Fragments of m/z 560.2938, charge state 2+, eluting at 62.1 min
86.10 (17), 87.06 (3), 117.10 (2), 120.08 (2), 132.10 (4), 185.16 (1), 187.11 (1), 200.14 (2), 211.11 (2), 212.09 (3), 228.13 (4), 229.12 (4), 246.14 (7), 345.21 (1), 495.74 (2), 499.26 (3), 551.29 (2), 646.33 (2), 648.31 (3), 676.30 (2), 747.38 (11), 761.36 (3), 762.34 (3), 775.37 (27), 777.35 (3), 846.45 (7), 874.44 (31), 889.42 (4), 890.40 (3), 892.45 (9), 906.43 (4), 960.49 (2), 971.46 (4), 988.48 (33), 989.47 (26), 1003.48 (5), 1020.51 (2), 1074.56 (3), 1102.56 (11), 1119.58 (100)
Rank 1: VQDRFEVNI (prob. 99%)
Chemical formula: C49H78N14O16; Mass error: +0.9 ppm; Intensity explained: 79%; Bonds covered: 7 of 8; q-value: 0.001; Protein match: Spliceosome RNA helicase DDX39B (DDX39B, Q13838); Organism: Homo sapiens; Observed mass: 1118.573 Da; Order not shown by the fragments: D3-R4
Labelled peaks:
86.10 (17) "imm(L/I)", 87.06 (3) "imm(N)", 117.10 (2) "?", 120.08 (2) "imm(F)", 132.10 (4) "y1", 185.16 (1) "?", 187.11 (1) "?", 200.14 (2) "a2", 211.11 (2) "b2-17", 212.09 (3) "?", 228.13 (4) "b2", 229.12 (4) "y2-17", 246.14 (7) "y2", 345.21 (1) "y3", 495.74 (2) "?", 499.26 (3) "b4", 551.29 (2) "precursor-18^2", 646.33 (2) "b5", 648.31 (3) "?", 676.30 (2) "?", 747.38 (11) "a6", 761.36 (3) "?", 762.34 (3) "?", 775.37 (27) "b6", 777.35 (3) "?", 846.45 (7) "a7", 874.44 (31) "b7", 889.42 (4) "?", 890.40 (3) "?", 892.45 (9) "y7", 906.43 (4) "?", 960.49 (2) "a8", 971.46 (4) "b8-17", 988.48 (33) "b8", 989.47 (26) "?", 1003.48 (5) "y8-17", 1020.51 (2) "y8", 1074.56 (3) "?", 1102.56 (11) "?", 1119.58 (100) "precursor"

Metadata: Organism(s): Homo sapiens. Experimental condition: run type: fraction series; strain: SK-N-MC expressing HLA-A*02:01; material: cells; health: Ewing sarcoma; treatment: untreated; extract: HLA class I peptides (bb7.2 immunoprecipitation); fraction: 2. No protease was added before measurement. The mass spectrometer was Orbitrap Fusion.